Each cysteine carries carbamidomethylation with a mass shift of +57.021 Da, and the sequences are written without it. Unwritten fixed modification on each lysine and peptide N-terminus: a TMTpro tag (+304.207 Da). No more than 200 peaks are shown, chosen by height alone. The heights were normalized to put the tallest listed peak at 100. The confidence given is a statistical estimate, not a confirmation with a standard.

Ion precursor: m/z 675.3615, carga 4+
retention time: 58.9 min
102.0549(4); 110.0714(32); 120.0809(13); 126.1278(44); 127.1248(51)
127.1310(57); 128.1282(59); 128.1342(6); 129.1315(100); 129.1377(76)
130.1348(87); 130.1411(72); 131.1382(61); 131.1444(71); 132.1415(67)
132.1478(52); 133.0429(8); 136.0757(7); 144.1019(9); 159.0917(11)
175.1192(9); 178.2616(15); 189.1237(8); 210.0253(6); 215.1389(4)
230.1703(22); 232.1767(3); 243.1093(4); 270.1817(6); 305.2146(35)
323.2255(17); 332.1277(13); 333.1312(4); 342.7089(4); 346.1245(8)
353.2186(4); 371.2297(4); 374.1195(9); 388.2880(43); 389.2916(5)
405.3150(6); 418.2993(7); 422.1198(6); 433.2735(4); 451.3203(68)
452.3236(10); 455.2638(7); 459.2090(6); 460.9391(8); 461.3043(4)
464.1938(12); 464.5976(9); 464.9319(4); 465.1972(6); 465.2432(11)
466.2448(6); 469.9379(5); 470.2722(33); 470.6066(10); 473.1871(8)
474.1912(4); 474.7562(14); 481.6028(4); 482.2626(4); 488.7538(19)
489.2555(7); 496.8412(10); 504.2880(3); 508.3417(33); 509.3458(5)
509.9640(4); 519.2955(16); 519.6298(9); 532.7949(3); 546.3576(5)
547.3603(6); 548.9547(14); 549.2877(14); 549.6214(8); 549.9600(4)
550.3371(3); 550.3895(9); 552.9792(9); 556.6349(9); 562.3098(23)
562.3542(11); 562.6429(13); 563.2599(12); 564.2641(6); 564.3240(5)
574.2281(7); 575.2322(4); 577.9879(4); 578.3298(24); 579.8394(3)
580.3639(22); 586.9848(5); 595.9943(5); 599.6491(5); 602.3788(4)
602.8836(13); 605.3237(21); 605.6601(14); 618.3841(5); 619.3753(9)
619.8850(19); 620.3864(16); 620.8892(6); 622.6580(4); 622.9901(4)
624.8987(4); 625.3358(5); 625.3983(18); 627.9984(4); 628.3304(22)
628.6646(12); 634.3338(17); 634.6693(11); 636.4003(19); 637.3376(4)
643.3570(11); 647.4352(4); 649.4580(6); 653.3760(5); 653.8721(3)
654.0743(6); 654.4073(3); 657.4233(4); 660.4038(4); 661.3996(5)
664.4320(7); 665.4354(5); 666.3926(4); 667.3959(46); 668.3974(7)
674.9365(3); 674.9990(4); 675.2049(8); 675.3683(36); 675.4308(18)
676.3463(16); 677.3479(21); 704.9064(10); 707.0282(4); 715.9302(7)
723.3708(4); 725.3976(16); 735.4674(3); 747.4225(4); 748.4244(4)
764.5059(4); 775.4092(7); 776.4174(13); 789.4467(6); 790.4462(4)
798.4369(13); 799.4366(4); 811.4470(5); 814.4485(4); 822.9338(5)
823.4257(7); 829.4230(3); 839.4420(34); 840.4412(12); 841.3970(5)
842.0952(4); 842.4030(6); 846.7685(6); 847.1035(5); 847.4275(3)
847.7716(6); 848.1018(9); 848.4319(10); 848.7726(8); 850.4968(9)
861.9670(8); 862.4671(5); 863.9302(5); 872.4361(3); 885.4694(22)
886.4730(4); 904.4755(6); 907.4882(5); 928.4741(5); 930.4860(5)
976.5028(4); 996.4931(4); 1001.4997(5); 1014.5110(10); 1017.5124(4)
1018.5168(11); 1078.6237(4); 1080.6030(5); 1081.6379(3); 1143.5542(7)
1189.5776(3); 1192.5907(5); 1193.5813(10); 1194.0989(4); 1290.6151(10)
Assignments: 129.1315 is reporter, 130.1348 is reporter, 129.1377 is reporter, 130.1411 is reporter, 131.1444 is reporter, 451.3203 is y1, 132.1415 is reporter, 131.1382 is reporter, 128.1282 is reporter, 127.1310 is reporter, 132.1478 is reporter, 127.1248 is reporter, 667.3959 is y3, 126.1278 is reporter, 305.2146 is intact tag, 839.4420 is b4, 470.2722 is b6³⁺, 110.0714 is imm H, 578.3298 is b2, 562.3098 is b8³⁺, 885.4694 is y5, 580.3639 is y2, 605.3237 is b9³⁺, 488.7538 is b5²⁺, 634.3338 is b10³⁺, 725.3976 is b3, 519.2955 is b7³⁺, 605.6601 is b9³⁺ isotope, 798.4369 is y4, 562.6429 is b8³⁺ isotope, 120.0809 is imm F, 840.4412 is b4 isotope, 634.6693 is b10³⁺ isotope, 562.3542 is y2-H2O, 465.2432 is b1, 470.6066 is b6³⁺ isotope, 1014.5110 is y6, 704.9064 is b6²⁺, 1290.6151 is y8, 452.3236 is y1 isotope, 519.6298 is b7³⁺ isotope, 861.9670 is y9²⁺, 133.0429 is imm C(cam), 346.1245 is EES internal, 668.3974 is y3 isotope, 489.2555 is b5²⁺ isotope, 1143.5542 is y7, 128.1342 is reporter, 466.2448 is b1 isotope, 907.4882 is b9²⁺, 862.4671 is y9²⁺ isotope, 811.4470 is a4, 799.4366 is y4 isotope, 707.0282 is b12³⁺, 886.4730 is y5 isotope, 976.5028 is b5, 102.0549 is imm E, 996.4931 is y6-H2O, 550.3371 is a2
Ranking:
- CLFNHKFEESMSEK, 99%
Modifications: only the fixed ones | Elemental formula: C101[13C]21H191N23[15N]6O34S2 | Calculated mass: 2697.4076 Da | Matched intensity: 58% | Bonds covered: 13 of 13 | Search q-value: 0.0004 | Residues whose order the peaks leave open: none

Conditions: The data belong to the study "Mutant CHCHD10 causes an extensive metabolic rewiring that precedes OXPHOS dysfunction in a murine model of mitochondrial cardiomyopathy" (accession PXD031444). The material is from Mus musculus. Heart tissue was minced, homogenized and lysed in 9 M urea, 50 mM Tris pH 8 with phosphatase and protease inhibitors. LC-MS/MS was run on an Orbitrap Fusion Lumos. Experimental condition: material: heart. The peptides result from digestion with trypsin. The measurements used Orbitrap Fusion Lumos as the mass spectrometer and HCD for fragmentation.